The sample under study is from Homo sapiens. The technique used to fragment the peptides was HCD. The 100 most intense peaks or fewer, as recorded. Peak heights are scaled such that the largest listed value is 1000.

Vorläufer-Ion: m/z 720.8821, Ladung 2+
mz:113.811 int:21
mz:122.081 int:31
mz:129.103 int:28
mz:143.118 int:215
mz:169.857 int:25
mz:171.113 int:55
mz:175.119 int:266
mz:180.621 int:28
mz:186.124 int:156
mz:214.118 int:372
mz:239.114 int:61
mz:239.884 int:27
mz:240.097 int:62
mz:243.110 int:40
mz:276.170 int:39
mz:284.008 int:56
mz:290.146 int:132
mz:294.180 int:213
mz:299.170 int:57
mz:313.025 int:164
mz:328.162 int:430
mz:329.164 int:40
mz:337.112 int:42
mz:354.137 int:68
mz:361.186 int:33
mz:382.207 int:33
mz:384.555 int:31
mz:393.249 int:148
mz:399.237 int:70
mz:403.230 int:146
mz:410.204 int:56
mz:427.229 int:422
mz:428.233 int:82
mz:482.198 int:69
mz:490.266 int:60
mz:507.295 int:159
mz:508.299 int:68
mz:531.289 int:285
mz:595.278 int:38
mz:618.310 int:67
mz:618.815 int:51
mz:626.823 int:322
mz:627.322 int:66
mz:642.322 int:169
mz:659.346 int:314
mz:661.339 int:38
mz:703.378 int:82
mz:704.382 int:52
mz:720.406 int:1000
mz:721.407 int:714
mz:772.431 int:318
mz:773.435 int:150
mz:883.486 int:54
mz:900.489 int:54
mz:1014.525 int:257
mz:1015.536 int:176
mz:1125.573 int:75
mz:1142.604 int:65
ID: AVQQNQLQQLDR [secure]
Formula: C59H101N21O21
Calculated monoisotopic mass: 1439.7481 Da
Bond coverage: 10 of 11
Protein's organism: Homo sapiens
Annotation: 427.229 [b4+]; 626.823 [y10-H2O++]; 772.431 [y6+]; 659.346 [y5+]; 531.289 [y4+]; 175.119 [y1+]; 1014.525 [y8+]; 143.118 [a2+]; 1015.536 [y8+ 13C]; 642.322 [y5-NH3+]; 773.435 [y6+ 13C]; 403.230 [y3+]; 290.146 [y2+]; 428.233 [b4+ 13C]; 1125.573 [y9-NH3+]; 399.237 [a4+]; 627.322 [y10-H2O++ 13C]; 299.170 [b3+]; 410.204 [b4-NH3+]; 171.113 [b2+]; 900.489 [y7+]; 243.110 [int(QN)]